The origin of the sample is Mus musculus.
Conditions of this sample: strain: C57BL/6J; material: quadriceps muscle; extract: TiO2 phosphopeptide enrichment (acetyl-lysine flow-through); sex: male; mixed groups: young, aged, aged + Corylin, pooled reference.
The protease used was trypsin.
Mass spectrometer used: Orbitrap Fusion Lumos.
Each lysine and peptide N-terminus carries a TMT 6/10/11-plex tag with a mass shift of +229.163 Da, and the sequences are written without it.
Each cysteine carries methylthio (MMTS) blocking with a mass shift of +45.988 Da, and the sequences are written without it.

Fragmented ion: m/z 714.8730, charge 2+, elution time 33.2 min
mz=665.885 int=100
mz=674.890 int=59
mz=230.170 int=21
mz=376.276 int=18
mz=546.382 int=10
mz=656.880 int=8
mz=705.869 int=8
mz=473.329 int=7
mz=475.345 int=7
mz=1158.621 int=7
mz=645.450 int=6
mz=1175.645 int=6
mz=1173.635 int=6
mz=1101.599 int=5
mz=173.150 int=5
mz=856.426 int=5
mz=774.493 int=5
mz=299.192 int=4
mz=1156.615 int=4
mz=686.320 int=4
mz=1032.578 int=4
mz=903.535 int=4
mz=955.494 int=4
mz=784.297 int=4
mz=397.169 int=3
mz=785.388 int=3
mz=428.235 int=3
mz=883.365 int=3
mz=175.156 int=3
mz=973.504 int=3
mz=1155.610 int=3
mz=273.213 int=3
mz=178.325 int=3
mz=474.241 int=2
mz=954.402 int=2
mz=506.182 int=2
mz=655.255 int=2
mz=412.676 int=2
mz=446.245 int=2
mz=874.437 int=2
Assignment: S(ph)EEEVAVK [very high, 99%]
Modified residues: phosphorylation on S1
Elemental formula: C53[13C]8H104N11[15N]2O23P
Share of listed intensity explained: 61%
Bonds covered: 7 of 7
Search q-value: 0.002
Protein match: Histidine-rich calcium-binding protein (Hrc, Q9WVE4)
Location: 421-428
Cleavage: one end was not made by the enzyme
Order not fixed by the main ion series: none
Peak assignments: [(665.885, "precursor-H3PO4++"), (230.170, "intact tag"), (376.276, "y1"), (546.382, "y3"), (705.869, "precursor-H2O++"), (475.345, "y2"), (645.450, "y4"), (856.426, "b6-H3PO4"), (774.493, "y5"), (686.320, "b4-H3PO4"), (1032.578, "y7"), (903.535, "y6"), (955.494, "b7-H3PO4"), (784.297, "b4"), (397.169, "b1"), (785.388, "b5-H3PO4"), (428.235, "b2-H3PO4"), (883.365, "b5"), (954.402, "b6"), (655.255, "b3")]